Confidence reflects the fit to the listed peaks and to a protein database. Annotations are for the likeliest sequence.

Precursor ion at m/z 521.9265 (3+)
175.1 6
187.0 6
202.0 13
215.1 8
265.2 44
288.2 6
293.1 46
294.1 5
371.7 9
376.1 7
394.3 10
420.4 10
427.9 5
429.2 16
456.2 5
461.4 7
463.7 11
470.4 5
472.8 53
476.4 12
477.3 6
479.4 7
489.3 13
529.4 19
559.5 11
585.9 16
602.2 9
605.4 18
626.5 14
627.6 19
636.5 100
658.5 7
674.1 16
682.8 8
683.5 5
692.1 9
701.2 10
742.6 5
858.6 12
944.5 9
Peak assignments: 636.5: y11++ | 472.8: y8++ | 293.1: b2 | 265.2: a2 | 627.6: y11-H2O++ | 529.4: y9++ | 605.4: y5 | 585.9: y10++ | 429.2: y7++ | 489.3: b4-H2O | 476.4: y4 | 394.3: b3 | 701.2: y12++ | 420.4: y7-H2O++ | 371.7: y6++ | 692.1: y12-H2O++ | 944.5: y8 | 479.4: a4 | 376.1: b3-H2O | 175.1: y1 | 288.2: y2 | 742.6: y6
Leading candidate: YETLISN(+0.98)HESTIR
Estimated confidence: firm
Mods: deamidation on N7
Calculated mass: 1562.7577 Da
Error: +0.0 ppm
Intensity explained: 75%
Backbone bonds with an ion: 11 of 12
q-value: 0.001
Precursor neutral mass: 1562.758 Da

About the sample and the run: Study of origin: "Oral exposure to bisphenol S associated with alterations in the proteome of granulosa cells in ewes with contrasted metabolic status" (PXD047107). The sample originates from Ovis aries. Experimental condition: strain: Ile-de-France; material: granulosa cells from preovulatory follicles; fraction: gel band 1. Proteolysis: trypsin. Instrument | LTQ Orbitrap Velos. Fragment m/z values are accurate only to about 0.5.